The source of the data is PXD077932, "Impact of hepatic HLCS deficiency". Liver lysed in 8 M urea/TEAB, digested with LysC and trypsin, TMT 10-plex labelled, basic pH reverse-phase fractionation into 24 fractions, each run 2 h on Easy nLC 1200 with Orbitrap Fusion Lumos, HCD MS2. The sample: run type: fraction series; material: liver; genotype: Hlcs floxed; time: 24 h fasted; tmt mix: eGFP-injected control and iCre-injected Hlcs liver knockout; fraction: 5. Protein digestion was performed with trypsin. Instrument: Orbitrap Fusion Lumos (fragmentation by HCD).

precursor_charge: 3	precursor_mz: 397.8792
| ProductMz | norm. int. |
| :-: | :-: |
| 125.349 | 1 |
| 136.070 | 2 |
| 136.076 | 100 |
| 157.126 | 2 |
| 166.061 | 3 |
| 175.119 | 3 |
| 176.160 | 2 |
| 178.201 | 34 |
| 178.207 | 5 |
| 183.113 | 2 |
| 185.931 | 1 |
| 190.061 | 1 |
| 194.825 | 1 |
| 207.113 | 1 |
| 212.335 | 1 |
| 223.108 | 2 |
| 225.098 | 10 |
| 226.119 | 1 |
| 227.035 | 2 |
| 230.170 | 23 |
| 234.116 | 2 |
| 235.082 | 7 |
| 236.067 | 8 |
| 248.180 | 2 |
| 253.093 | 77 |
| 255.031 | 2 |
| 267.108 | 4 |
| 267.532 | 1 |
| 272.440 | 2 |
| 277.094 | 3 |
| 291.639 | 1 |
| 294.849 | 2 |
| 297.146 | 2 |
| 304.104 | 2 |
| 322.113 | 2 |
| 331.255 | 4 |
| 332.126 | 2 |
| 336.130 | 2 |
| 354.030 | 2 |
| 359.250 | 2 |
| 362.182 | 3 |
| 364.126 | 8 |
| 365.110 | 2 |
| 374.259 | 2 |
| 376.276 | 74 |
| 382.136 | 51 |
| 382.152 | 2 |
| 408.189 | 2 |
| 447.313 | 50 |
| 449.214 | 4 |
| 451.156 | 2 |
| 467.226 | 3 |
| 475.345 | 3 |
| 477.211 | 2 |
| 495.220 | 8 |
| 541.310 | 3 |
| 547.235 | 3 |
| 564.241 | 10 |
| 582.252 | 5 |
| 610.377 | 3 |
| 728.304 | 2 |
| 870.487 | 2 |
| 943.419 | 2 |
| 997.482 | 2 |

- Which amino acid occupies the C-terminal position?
  K, lysine.

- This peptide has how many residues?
  8 residues long.

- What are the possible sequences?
  DHEISYAK[+229.1629] (high)

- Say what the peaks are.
  376.276 y1
447.313 y2
610.377 y3
253.093 b2
382.136 b3
495.220 b4
582.252 b5
359.250 y1-NH3
235.082 b2-H2O
364.126 b3-H2O
477.211 b4-H2O
564.241 b5-H2O
225.098 a2
467.226 a4
267.108 internal-HE
136.076 Imm-Y
230.170 tag ion

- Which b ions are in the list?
  b2, b3, b4 and b5.

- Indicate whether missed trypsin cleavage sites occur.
  None were missed.

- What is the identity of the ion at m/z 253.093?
  m/z: 253.093 | Ion: b2 | Description: the first 2 residues (DH), charge 1+

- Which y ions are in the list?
  y1, y2 and y3.